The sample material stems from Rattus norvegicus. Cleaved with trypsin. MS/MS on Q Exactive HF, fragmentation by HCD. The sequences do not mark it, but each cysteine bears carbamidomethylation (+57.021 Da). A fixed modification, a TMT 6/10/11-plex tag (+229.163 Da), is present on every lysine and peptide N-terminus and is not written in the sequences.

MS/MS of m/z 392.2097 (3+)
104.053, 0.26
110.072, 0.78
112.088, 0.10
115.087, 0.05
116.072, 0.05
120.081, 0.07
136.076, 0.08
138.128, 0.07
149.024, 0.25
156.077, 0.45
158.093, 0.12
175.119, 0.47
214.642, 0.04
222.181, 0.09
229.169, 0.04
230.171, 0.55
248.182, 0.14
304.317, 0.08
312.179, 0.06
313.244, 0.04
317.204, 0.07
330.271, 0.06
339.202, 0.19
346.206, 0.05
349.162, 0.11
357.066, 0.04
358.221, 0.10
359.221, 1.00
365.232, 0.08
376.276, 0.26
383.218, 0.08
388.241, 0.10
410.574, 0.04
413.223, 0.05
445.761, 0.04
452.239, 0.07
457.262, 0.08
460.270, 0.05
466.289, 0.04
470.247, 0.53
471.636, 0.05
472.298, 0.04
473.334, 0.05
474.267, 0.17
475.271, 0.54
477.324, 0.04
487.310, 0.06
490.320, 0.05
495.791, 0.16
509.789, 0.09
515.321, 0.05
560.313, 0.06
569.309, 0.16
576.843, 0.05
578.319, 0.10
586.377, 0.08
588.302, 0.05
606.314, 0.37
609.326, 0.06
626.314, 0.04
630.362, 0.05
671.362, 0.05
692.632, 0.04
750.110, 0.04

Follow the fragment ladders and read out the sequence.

Taking the precursor at m/z 392.2097 with its charge of 3+, we get a neutral mass of 1173.607 Da.

Start at 19.018 (water plus a proton) and follow the y series from the C-terminus:
y1 175.119: +156.101 = R
y2 312.179: +137.060 = H
y3 413.223: +101.044 = T
y4 470.247: +57.024 = G
y5 569.309: +99.062 = V
End of the y ladder to MH+: 605.31 = a gap (residues unknown)

The b ions, taken from the N-terminus, build up from a proton (1.007):
b1 317.204: +316.197 = S with the terminal +229.16
b2 388.241: +71.037 = A
b3 475.271: +87.030 = S
b4 606.314: +131.043 = M

The spectrum is assigned to SASMVGTHR, calculated mass 1173.613 Da.

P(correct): 0.90
Matched peaks:
ion	m/z
Imm-M	104.053
Imm-H	110.072
Imm-R-17	112.088
y1-17	158.093
y1	175.119
cleaved tag	230.171
y2	312.179
b1	317.204
b2	388.241
y3	413.223
y4-18	452.239
b3-18	457.262
y4	470.247
b3	475.271
y5	569.309
a4	578.319
b4-18	588.302
b4	606.314